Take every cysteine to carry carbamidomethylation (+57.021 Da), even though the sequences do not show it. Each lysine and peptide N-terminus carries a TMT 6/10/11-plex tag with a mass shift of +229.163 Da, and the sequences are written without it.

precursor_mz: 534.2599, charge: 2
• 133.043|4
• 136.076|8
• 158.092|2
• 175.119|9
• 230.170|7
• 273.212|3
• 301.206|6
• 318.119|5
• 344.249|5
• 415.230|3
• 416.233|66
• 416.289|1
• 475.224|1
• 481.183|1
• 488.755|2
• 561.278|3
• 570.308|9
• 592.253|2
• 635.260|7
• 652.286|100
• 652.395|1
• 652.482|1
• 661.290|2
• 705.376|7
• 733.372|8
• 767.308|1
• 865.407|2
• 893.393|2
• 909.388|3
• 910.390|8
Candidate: ADPGYCR
Reliability: high
Calculated monoisotopic mass: 1066.5069 Da
Precursor error: -1.5 ppm
Explained intensity: 88%
Cleavages seen: 5 of 6
Explained peaks:
• 133.043|4 imm C(cam)
• 136.076|8 imm Y
• 158.092|2 y1-NH3
• 175.119|9 y1
• 230.170|7 cleaved tag
• 273.212|3 a1
• 301.206|6 b1
• 318.119|5 y2-NH3
• 344.249|5 n/a
• 415.230|3 n/a
• 416.233|66 b2
• 416.289|1 n/a
• 475.224|1 n/a
• 481.183|1 y3-NH3
• 488.755|2 n/a
• 561.278|3 n/a
• 570.308|9 b4
• 592.253|2 n/a
• 635.260|7 y5-NH3
• 652.286|100 y5
• 652.395|1 n/a
• 652.482|1 n/a
• 661.290|2 n/a
• 705.376|7 a5
• 733.372|8 b5
• 767.308|1 y6
• 865.407|2 a6
• 893.393|2 b6
• 909.388|3 n/a
• 910.390|8 n/a

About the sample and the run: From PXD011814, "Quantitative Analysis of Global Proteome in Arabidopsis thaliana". The analysed material came from Arabidopsis thaliana. Experimental condition: material: seedling. Proteolytic enzyme: trypsin. The measurements used Q Exactive as the mass spectrometer and HCD for fragmentation.